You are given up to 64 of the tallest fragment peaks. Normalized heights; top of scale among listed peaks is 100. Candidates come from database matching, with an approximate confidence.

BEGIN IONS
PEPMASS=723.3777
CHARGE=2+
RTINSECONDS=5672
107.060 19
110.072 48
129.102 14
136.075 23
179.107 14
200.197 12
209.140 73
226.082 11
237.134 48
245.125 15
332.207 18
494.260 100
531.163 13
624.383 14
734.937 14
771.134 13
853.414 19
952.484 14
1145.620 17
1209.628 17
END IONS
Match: HVIQDM(+15.99)LVPSYK
P(correct): 0.90
Calculated mass: 1444.7384 Da
Precursor error: +1.7 ppm
Bonds covered: 3 of 11
Order not shown by the fragments: H1-V2, I3-L7, P9-K12
Ion assignments:
- H immonium, 110.07
- y1-H2O, 129.10
- Y immonium, 136.08
- a2, 209.14
- b2, 237.13
- b3-H2O, 332.21
- y4, 494.26
- b7, 853.41
- b8, 952.48
- y10-CH4SO, 1145.62
- y10, 1209.63

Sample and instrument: Organism of origin: Physcomitrium patens. 15N metabolic labelling of protonema, mill homogenisation, SDS extraction, FASP tryptic digestion; nanoLC C18 50 cm gradient on Q Exactive Plus, positive mode, top-12 HCD data-dependent acquisition. Sample conditions: material: protonema; treatment: low light; mixed genotypes: wild type background (plastid roGFP2 sensor line) and gr1 knockout. Proteins were digested with trypsin. Precursor fragmentation: HCD.